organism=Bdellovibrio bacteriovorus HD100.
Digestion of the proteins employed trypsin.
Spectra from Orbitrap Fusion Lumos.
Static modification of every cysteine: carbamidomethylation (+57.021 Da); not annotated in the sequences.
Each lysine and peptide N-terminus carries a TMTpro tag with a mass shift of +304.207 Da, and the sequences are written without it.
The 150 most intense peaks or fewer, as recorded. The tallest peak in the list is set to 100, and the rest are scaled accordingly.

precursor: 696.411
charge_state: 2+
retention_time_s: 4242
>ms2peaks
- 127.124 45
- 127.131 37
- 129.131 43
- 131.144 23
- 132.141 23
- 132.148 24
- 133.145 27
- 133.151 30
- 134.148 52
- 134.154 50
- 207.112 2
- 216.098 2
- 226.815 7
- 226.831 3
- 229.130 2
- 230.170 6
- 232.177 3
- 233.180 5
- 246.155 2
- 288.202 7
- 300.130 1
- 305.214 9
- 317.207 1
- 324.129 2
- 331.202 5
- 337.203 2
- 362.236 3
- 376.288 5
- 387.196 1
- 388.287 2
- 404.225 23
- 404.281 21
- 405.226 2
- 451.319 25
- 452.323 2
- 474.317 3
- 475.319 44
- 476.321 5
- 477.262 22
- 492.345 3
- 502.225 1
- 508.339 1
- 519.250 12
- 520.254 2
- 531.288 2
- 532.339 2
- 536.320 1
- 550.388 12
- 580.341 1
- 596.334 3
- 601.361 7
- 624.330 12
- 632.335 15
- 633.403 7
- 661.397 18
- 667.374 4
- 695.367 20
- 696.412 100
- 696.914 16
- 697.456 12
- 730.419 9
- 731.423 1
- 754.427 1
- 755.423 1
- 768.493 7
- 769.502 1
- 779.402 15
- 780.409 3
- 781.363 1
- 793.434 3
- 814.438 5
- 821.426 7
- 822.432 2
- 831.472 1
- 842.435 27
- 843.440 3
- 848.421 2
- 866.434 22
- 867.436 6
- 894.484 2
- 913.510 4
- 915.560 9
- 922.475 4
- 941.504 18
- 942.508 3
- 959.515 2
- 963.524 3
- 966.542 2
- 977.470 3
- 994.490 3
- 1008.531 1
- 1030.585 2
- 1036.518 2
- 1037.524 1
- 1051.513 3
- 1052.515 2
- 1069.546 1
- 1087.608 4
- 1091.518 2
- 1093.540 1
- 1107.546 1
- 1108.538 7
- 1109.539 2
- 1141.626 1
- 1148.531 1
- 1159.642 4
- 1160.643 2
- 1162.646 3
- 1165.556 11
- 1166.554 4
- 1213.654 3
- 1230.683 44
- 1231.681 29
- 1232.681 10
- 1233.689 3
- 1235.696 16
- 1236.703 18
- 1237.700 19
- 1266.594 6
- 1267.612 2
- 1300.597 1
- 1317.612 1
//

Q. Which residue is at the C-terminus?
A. It is lysine (K).

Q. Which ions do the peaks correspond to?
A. 127.124 = tag reporter, 127.131 = tag reporter, 129.131 = tag reporter, 131.144 = tag reporter, 132.141 = tag reporter, 132.148 = tag reporter, 133.145 = tag reporter, 133.151 = tag reporter, 134.148 = tag reporter, 134.154 = tag reporter, 305.214 = whole tag, 362.236 = b1, 451.319 = y1, 452.323 = y1+i, 477.262 = b2, 550.388 = y2, 596.334 = a3, 624.330 = b3, 696.412 = prec^2, 696.914 = prec^2+i, 768.493 = y4, 769.502 = y4+i, 814.438 = a5, 842.435 = b5, 843.440 = b5+i, 913.510 = a6, 915.560 = y5, 941.504 = b6, 942.508 = b6+i, 1030.585 = y6

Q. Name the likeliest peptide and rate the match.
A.
1. GDFAFVK (secure, 98%)
Further peaks fit a co-eluting peptide: VAWCTGGGQSFIDSAAR (3+, m/z 696.35): 246.155 = y2, 404.225 = y4, 475.319 = b2, 519.250 = y5, 632.335 = y6, 661.397 = b3, 779.402 = y7, 821.426 = b4, 866.434 = y8, 922.475 = b5, 994.490 = y9, 1036.518 = b7, 1051.513 = y10, 1093.540 = b8, 1108.538 = y11, 1165.556 = y12